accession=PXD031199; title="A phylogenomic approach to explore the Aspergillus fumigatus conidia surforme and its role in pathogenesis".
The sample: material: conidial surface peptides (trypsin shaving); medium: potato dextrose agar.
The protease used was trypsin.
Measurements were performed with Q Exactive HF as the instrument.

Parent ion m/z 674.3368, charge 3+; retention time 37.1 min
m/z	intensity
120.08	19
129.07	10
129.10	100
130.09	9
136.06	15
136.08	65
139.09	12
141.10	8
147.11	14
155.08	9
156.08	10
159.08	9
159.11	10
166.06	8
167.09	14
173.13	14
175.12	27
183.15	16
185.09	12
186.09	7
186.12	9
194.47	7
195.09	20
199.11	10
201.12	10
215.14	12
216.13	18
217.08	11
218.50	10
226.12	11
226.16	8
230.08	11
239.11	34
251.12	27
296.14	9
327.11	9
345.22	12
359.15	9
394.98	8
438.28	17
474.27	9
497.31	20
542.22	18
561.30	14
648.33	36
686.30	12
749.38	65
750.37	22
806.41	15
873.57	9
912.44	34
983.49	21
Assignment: SKAPLPSQNDAYTSSEVAR
Conf.: secure, 99%
Runners-up: none close
Elemental formula: C85H137N25O32 | Precursor mass error: +1.2 ppm | Explained intensity: 38% | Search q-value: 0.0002 | Residues whose order the peaks leave open: S1-K2, A3-L5, P6-D10, V17-A18
What each peak is: 749.38 = y7, 136.08 = Imm-Y, 648.33 = y6, 912.44 = y8, 175.12 = y1, 983.49 = y9, 497.31 = b5, 542.22 = internal PSQND, 216.13 = b2, 561.30 = y5, 345.22 = y3, 199.11 = b2-NH3, 474.27 = y4